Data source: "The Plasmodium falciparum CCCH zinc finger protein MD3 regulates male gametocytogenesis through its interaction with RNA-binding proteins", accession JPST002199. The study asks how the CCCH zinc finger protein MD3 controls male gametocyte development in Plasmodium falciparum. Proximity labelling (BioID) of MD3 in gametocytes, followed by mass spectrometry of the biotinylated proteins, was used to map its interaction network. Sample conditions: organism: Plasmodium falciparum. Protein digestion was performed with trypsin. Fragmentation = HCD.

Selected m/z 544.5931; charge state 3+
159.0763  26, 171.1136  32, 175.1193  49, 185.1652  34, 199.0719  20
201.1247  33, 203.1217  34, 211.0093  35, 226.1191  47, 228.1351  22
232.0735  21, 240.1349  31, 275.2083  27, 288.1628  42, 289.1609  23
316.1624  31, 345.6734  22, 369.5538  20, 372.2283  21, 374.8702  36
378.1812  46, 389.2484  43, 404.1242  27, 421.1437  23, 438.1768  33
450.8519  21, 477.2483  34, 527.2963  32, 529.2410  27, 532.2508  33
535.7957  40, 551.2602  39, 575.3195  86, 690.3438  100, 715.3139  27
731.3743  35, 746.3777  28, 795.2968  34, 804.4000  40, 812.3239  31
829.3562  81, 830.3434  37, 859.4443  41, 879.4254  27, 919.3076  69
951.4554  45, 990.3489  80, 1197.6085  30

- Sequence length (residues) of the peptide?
  A total of 14 residues.

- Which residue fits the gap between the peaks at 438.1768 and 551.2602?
  Gap 113.0834: leucine or isoleucine (L/I), residue mass 113.0841.

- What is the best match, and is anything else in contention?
  NGEHLYDIDGENKK (99%)

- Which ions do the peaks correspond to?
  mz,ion
275.2083,y2
389.2484,y3
575.3195,y5
288.1628,y5++
690.3438,y6
345.6734,y6++
438.1768,b4
551.2602,b5
829.3562,b7
529.2410,b9++
372.2283,y3-NH3
532.2508,y9-H2O++
421.1437,b4-NH3
812.3239,b7-NH3

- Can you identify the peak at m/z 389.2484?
  It is y3 at m/z 389.2484: the last 3 residues (NKK), charge 1+.

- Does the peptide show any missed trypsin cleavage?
  Count: 1. Location: after K13.

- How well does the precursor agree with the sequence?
  A theoretical m/z of 544.5935 puts the error at -0.8 ppm.